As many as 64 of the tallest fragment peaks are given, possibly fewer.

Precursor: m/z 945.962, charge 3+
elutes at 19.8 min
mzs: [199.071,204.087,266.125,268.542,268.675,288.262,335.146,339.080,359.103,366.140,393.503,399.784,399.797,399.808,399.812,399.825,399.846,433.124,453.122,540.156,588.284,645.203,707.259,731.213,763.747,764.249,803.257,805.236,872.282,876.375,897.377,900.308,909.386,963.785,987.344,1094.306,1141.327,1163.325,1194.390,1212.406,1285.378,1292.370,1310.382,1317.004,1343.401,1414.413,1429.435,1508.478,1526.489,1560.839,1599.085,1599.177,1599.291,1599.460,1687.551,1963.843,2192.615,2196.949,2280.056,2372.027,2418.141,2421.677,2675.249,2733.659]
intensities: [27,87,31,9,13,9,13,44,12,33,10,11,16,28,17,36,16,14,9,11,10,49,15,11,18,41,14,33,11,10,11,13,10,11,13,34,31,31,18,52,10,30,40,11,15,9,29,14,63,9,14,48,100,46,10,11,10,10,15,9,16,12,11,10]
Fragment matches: {"266.125": "b2", "335.146": "b3-H3PO4", "339.080": "y2", "433.124": "b3", "453.122": "y4", "540.156": "y5", "645.203": "b5", "707.259": "b6-H3PO4", "763.747": "y15++", "764.249": "y7", "805.236": "b6", "1094.306": "b8", "1141.327": "y10", "1163.325": "b9-H2O", "1212.406": "b10-H3PO4", "1285.378": "y12", "1292.370": "b10-H2O", "1310.382": "b10", "1429.435": "y14", "1508.478": "y15-H2O", "1526.489": "y15"}
Peptide call: HQS(ph)PDC(cam)C(cam)ESEPSGGSGC(cam)C(cam)HSSGGC(cam)C(cam)
P(correct): 99%
Close rivals: none
Calculated monoisotopic mass: 2834.8543 Da
Explained intensity: 43%
Backbone bonds with an ion: 13 of 24
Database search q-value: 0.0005
Neutral mass: 2834.864 Da
Order taken from the database: H1-Q2, P4-D5, C7-E8, S9-E10, S12-G13, G14-S15, G16-C18, H19-S20

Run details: Sample from Homo sapiens. Conditions of this sample: strain: U2OS expressing HA-RelA; material: HA-RelA immunoprecipitate from cell lysate; genotype: stable HA-RelA expression; extract: TiO2 phosphopeptide enrichment; medium: DMEM with 10% fetal bovine serum. The protein sample was treated with trypsin for digestion. Precursors were fragmented using CID; instrument: Q Exactive HF.